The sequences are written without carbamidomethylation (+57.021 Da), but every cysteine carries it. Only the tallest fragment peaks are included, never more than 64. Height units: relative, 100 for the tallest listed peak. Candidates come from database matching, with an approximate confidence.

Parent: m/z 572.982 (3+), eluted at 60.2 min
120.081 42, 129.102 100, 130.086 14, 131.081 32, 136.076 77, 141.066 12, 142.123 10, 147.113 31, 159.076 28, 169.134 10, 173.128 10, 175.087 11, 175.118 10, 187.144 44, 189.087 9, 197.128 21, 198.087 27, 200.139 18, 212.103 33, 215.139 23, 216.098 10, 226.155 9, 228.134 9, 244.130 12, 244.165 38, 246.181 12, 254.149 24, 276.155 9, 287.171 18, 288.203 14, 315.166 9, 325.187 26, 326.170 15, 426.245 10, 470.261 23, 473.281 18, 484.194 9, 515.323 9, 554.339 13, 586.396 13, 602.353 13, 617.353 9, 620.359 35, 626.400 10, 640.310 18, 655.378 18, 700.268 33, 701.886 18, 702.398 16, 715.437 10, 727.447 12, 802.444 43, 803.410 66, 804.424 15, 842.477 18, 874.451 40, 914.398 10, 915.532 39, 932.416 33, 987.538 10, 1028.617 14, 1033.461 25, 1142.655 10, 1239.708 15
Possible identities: {"ASGVYPNIIFGKPEPK": "99%"}
Modified residues: none
Molecular formula: C81H125N19O22
Monoisotopic mass: 1715.9247 Da
Bonds covered: 12 of 15
Order not fixed by the main ion series: A1-S2, G11-K12, P13-E14
Annotated peaks:
| m/z | ion |
|---|---|
| 120.08 | imm(F) |
| 129.10 | y1-18 |
| 130.09 | y1-17 |
| 131.08 | a2 |
| 136.08 | imm(Y) |
| 141.07 | b2-18 |
| 147.11 | y1 |
| 159.08 | b2 |
| 198.09 | b3-18 |
| 216.10 | b3 |
| 226.16 | y2-18 |
| 244.13 | SGV internal |
| 244.17 | y2 |
| 287.17 | a4 |
| 315.17 | b4 |
| 325.19 | PNI internal |
| 470.26 | y4 |
| 620.36 | y11^2 |
| 655.38 | y6 |
| 701.89 | y12^2 |
| 802.44 | y7 |
| 915.53 | y8 |
| 1028.62 | y9 |
| 1142.66 | y10 |
| 1239.71 | y11 |

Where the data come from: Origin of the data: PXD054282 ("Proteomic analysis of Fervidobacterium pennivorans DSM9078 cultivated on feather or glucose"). Organism of origin: Fervidobacterium pennivorans DSM 9078. Experimental condition: strain: DSM 9078; genome: CP003260. The protease here was trypsin. Data were collected on Orbitrap Exploris 480.